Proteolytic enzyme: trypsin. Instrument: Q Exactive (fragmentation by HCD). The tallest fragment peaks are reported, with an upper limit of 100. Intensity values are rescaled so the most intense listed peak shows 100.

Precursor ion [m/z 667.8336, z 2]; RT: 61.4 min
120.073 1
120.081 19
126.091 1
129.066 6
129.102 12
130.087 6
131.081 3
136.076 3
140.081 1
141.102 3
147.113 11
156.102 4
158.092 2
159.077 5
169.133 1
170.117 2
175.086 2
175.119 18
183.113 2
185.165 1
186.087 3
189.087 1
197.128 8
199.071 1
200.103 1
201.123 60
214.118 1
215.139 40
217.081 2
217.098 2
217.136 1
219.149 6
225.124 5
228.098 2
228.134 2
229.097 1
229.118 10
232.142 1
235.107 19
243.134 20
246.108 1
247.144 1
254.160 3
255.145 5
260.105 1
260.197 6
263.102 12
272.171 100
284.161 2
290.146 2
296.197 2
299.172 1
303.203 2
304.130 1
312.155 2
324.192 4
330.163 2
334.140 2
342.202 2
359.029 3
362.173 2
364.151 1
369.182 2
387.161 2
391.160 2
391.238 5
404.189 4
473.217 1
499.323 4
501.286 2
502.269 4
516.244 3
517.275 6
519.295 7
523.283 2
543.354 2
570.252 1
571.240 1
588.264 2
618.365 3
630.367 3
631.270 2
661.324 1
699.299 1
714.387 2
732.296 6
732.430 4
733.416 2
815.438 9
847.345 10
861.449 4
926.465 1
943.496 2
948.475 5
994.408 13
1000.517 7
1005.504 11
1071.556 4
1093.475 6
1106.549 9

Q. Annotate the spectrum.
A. 147.113 (y1 +K); 260.197 (y2 +L); 391.238 (y3 +M); 519.295 (y4 +Q); 618.365 (y5 +V); 861.449 (y7 +EN); 948.475 (y8 +S); 1005.504 (y9 +G); 1106.549 (y10 +T); 229.118 (b2 +DI); 330.163 (b3 +T); 129.102 (y1-H2O); 130.087 (y1-NH3); 501.286 (y4-H2O); 502.269 (y4-NH3); 312.155 (b3-H2O); 699.299 (b7-H2O); 201.123 (a2); 228.098 (TGS-H2O internal); 246.108 (TGS internal); 473.217 (NVQM internal)

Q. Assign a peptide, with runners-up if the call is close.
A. DITGSENVQMLK
Posterior probability: 0.98